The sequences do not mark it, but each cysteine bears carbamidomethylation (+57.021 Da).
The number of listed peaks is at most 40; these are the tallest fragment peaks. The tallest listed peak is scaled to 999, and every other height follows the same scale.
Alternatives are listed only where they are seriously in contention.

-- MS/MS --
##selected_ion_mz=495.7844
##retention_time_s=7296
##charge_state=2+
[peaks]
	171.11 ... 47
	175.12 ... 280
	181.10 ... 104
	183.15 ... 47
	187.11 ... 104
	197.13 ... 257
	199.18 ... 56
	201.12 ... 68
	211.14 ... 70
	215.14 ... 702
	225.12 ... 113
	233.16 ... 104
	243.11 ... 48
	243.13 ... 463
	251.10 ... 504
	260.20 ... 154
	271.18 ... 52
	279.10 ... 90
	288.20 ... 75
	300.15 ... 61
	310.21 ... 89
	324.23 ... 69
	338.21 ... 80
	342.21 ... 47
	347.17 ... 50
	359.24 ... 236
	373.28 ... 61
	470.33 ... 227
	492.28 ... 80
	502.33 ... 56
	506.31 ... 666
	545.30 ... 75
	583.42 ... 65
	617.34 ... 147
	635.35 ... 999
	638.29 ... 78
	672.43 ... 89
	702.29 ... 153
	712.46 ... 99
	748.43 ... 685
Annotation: y1 (175.12), a2 (215.14), b2-H2O (225.12), b2 (243.13), y2-NH3 (271.18), y2 (288.20), b3-H2O (338.21), y3 (359.24), y4 (506.31), y5-H2O (617.34), y5 (635.35), y6 (748.43)
Candidates:
1. ELIEFALR 0.99
Modified residues: none
Error: -0.3 ppm
Cleavages seen: 6 of 7
Source protein: Ferrous iron transport protein B (feoB, O67296)
Taxon: Aquifex aeolicus
Cleavage: one end was not made by the enzyme
Stretches of unproven order: E1-L2

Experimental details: Derived from Aquifex aeolicus. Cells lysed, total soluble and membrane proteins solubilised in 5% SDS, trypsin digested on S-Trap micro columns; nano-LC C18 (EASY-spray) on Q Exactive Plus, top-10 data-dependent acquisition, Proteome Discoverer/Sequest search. The proteins were cleaved with trypsin. Fragmented using HCD.